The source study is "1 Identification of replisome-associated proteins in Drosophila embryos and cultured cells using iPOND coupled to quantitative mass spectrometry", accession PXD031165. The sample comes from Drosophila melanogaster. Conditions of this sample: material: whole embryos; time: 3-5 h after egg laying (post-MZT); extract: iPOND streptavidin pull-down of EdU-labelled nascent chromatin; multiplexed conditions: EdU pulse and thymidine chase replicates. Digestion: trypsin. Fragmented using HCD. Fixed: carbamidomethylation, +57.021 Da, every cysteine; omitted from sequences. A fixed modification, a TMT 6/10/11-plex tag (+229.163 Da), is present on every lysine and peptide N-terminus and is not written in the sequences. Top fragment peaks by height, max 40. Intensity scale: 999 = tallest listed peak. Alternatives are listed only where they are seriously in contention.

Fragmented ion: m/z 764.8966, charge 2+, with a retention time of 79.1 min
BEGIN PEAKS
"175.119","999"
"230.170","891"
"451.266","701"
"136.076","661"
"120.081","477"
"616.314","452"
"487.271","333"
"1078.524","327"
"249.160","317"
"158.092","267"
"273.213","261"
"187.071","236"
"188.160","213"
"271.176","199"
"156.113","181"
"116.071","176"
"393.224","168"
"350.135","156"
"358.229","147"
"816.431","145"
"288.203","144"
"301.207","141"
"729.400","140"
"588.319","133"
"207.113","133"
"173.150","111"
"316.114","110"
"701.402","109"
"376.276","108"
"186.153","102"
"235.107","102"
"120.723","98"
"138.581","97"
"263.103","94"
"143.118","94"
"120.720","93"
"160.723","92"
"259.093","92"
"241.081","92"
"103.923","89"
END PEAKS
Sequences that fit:
1. AGEELSFDYIR - 99%
Modifications: only the fixed ones
Formula: C66[13C]4H106N15[15N]O22
Calculated mass: 1527.7772 Da
Precursor error: +0.9 ppm
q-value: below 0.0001
Observed mass: 1527.779 Da
Order not fixed by the main ion series: F7-D8
What each peak is:
y1: 175.119
tag ion: 230.170
y3: 451.266
Imm-Y: 136.076
Imm-F: 120.081
b4: 616.314
b3: 487.271
b8: 1078.524
y1-NH3: 158.092
a1: 273.213
internal-GE: 187.071
y2-NH3: 271.176
internal-SFD: 350.135
b2: 358.229
b6: 816.431
y2: 288.203
b1: 301.207
b5: 729.400
a4: 588.319
internal-SF-CO: 207.113
internal-GEE: 316.114
a5: 701.402
internal-SF: 235.107
internal-FD: 263.103
internal-EE: 259.093
internal-EE-H2O: 241.081